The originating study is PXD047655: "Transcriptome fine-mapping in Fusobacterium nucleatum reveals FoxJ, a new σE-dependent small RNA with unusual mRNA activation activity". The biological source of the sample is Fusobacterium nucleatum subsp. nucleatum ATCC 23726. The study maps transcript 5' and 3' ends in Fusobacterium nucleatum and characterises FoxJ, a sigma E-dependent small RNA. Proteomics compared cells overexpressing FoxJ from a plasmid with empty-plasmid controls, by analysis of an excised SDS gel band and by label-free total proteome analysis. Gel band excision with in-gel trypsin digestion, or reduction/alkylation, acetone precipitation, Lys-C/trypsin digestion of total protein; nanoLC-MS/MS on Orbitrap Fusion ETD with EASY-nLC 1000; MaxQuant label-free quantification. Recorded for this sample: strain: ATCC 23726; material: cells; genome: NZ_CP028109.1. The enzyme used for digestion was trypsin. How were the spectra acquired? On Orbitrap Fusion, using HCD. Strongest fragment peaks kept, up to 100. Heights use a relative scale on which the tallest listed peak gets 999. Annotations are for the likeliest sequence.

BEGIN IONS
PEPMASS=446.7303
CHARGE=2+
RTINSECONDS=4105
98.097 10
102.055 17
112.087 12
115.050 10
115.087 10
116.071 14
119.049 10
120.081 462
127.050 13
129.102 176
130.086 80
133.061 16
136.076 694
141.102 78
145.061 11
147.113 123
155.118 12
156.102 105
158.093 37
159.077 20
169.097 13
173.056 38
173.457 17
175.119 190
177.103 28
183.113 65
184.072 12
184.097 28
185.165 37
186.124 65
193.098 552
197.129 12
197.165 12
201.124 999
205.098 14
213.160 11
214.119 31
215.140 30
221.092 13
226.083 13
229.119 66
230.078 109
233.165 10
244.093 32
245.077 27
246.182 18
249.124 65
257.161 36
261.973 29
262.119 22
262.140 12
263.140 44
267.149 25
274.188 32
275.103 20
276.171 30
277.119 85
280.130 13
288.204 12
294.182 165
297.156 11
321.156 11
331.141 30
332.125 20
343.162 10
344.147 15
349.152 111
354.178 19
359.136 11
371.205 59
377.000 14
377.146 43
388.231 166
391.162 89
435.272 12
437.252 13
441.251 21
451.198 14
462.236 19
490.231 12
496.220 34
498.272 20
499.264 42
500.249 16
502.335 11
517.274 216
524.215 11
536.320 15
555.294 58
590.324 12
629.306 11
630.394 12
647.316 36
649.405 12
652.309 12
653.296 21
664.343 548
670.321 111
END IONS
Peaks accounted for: a(2) 201.124, y(5) 664.343, imm. F 120.081, y(4) 517.274, y(1) 175.119, y(3) 388.231, internal-FEN 391.162, internal-FE 277.119, b(2) 229.119, internal-FE-28 249.124, internal-NV-28 186.124, y(3)-17 371.205, y(4)-18 499.264, y(1)-17 158.093, y(5)-17 647.316, y(2)-17 257.161, internal-EN 244.093, y(2) 274.188, internal-NV 214.119, imm. E 102.055, y(4)-17 500.249, internal-EN-18 226.083, imm. R-17 112.087, internal-FENV 490.231, internal-ENV 343.162
Assignment: DIFENVR
Confidence: 99%
Modified residues: none | Formula: C39H61N11O13 | Theoretical neutral mass: 891.4450 Da | Error: +1.1 ppm | Explained intensity: 49% | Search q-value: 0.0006 | Protein match: Histidine ammonia-lyase 1 (hutH1, Q8RFC2) | Protein positions: 434-440 | Protein's organism: Fusobacterium nucleatum | Order not fixed by the main ion series: D1-I2
Looks chimeric with: GYDGGFFK/2 at m/z 445.71, with y(1) 147.113, b(2) 221.092, y(2) 294.182, y(3) 441.251, y(4) 498.272, y(5) 555.294, y(6) 670.321